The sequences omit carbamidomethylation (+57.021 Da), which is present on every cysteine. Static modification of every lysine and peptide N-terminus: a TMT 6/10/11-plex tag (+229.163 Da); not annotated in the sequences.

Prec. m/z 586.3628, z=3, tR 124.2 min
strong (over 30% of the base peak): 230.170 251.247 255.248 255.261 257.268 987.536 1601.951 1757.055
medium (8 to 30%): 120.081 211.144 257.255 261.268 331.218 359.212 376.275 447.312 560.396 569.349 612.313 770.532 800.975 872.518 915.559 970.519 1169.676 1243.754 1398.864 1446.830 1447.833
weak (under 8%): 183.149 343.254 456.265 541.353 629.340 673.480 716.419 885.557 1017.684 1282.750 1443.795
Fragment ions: 120.081 is imm F | 230.170 is tag ion | 331.218 is a(1) | 359.212 is b(1) | 376.275 is y(1) | 447.312 is y(2) | 456.265 is b(2) | 541.353 is a(3) | 560.396 is y(3) | 569.349 is b(3) | 629.340 is int. PLFRD | 673.480 is y(4) | 716.419 is b(4) | 770.532 is y(5) | 872.518 is b(5) | 885.557 is y(6) | 970.519 is b(6)-NH3 | 987.536 is b(6) | 1398.864 is y(10)
Possible peptides:
* EPLFRDPLLAK (prob. 99%)
Theoretical neutral mass: 1756.0653 Da | Precursor error: +0.7 ppm | Explained intensity: 40% | Backbone bonds with an ion: 10 of 10 | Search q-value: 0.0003 | Order not fixed by the main ion series: none

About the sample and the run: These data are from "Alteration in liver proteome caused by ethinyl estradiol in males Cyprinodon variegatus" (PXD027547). Sample origin: Cyprinodon variegatus. The proteins underwent trypsin digestion. The experiment used LTQ Orbitrap Elite as its mass spectrometer.